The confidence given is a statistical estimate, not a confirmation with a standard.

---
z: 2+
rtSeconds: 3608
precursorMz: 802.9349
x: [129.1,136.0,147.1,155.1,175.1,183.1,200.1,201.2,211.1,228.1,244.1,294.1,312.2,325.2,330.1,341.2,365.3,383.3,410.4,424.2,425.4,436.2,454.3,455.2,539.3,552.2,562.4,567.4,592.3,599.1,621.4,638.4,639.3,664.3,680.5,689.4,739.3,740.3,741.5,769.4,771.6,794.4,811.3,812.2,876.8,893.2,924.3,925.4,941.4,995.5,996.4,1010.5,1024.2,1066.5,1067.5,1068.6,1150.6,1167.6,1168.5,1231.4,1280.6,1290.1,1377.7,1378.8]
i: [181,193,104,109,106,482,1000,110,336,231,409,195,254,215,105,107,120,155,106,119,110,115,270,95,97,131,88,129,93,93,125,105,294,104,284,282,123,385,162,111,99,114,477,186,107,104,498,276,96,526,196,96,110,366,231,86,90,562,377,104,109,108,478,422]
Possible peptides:
#1 NLPLTAALATSQNYK 99%
PTMs: none; Theoretical neutral mass: 1603.8570 Da; Share of listed intensity explained: 65%; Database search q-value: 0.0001; Precursor neutral mass: 1603.855 Da; Residues the ladder does not order: N1-L2, N13-Y14
Ions assigned:
200.1  a2+
1167.6  y11+
995.5  y9+
924.3  y8+
1377.7  y13+
811.3  y7+
1378.8  y13+ isotope
740.3  y6+
1168.5  y11+ isotope
1066.5  y10+
211.1  b2-NH3+
639.3  y5+
689.4  y13++
925.4  y8+ isotope
1067.5  y10+ isotope
228.1  b2+
325.2  b3+
996.4  y9+ isotope
136.0  immonium Y
812.2  y7+ isotope
129.1  y1-H2O+
741.5  y6+ isotope
552.2  y4+
621.4  y5-H2O+
424.2  y3+
1280.6  y12+
664.3  b7-NH3+
147.1  y1+
539.3  b5+
592.3  b6-H2O+
1150.6  y11-NH3+

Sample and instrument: Organism: Xenopus laevis. Protein cleavage by trypsin. Instrument and fragmentation method: Orbitrap Fusion, HCD. Fragment m/z values are accurate only to about 0.5.